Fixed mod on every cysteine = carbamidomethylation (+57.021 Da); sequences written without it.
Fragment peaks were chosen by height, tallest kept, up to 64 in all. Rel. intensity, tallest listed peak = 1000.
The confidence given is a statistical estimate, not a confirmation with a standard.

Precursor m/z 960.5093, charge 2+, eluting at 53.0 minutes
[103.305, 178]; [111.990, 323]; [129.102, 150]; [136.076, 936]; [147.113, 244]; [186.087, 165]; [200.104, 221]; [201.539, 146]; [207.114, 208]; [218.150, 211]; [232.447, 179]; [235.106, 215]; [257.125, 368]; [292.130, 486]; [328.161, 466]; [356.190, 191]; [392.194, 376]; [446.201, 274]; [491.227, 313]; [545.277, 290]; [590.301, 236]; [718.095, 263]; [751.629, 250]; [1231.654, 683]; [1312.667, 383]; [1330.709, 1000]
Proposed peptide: YAGAGAVVGATGTEELAAIAK
Probability correct: 90%
Mods: none; Theoretical neutral mass: 1919.0000 Da; Matched intensity: 62%; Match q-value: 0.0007; Protein: Orotidine-5'-phosphate decarboxylase (pyrF, S6A4J5); Location: 194-214; Precursor neutral mass: 1919.004 Da
Fragment assignments: 129.10: y1-H2O; 136.08: Imm-Y; 147.11: y1; 186.09: int(GAG); 200.10: int(AGA); 207.11: a2; 218.15: y2; 235.11: b2; 257.13: int(AGAG); 292.13: b3; 491.23: b6; 590.30: b7; 1231.65: y13; 1330.71: y14

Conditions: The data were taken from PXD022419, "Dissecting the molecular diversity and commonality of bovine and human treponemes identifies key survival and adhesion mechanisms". The protein sample was treated with trypsin for digestion. MS instrument: Q Exactive.